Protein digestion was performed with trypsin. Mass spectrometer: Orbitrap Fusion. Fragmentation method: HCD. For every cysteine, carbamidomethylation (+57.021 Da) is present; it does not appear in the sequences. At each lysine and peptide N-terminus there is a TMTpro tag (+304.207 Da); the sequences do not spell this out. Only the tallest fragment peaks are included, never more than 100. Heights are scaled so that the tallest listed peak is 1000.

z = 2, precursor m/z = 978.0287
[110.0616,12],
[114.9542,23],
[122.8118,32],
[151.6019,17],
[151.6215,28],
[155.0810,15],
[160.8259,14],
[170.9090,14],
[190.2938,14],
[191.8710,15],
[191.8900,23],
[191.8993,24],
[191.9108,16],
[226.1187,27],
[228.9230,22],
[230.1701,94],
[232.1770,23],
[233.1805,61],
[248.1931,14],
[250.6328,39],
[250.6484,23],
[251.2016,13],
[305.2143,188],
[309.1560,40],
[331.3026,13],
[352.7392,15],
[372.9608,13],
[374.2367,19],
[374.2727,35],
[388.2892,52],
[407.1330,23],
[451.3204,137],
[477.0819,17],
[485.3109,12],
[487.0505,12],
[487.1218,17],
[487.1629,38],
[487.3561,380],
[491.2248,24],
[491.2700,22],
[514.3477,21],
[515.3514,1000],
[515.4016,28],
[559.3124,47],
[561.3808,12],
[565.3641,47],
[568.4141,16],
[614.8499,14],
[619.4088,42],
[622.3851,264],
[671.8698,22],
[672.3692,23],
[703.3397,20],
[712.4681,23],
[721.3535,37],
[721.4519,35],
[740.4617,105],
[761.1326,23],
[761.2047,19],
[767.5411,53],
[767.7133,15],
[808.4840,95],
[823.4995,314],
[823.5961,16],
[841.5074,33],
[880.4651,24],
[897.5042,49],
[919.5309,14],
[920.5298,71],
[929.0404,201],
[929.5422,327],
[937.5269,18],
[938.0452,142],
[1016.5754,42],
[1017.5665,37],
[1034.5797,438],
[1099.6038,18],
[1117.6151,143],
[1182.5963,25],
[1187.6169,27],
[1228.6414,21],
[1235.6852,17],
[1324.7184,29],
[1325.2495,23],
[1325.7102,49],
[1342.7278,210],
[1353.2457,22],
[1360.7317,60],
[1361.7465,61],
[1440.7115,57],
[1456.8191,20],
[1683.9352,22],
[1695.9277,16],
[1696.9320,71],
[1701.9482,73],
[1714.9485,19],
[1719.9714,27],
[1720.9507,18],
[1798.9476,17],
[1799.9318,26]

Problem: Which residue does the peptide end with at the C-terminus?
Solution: It is lysine (K).

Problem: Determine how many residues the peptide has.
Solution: Residues: 12.

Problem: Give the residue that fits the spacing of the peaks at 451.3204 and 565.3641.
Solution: It works out to 114.0437, which fits asparagine (N) (residue mass 114.0429).

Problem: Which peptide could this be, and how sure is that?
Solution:
1. PIPQT[+79.9663]PESVGNK | 99%

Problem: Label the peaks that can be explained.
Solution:
451.3204 → y1
565.3641 → y2
622.3851 → y3
721.4519 → y4
808.4840 → y5
937.5269 → y6
1034.5797 → y7
1440.7115 → y10
515.3514 → b2
740.4617 → b4
1016.5754 → y7-H2O
1117.6151 → y8-H3PO4
559.3124 → y8-H3PO4 2+
1342.7278 → y10-H3PO4
671.8698 → y10-H3PO4 2+
823.4995 → b5-H3PO4
1235.6852 → b9-H3PO4
374.2727 → a1
487.3561 → a2
712.4681 → a4
929.0404 → precursor-H3PO4 2+
226.1187 → int(PQ)
407.1330 → int(PQT[+79.9663])
305.2143 → tag ion
672.3692 → y10-H3PO4 2+ isotope
929.5422 → precursor-H3PO4 2+ isotope

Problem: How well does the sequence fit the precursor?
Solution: Computed m/z 978.0284, giving +0.3 ppm error.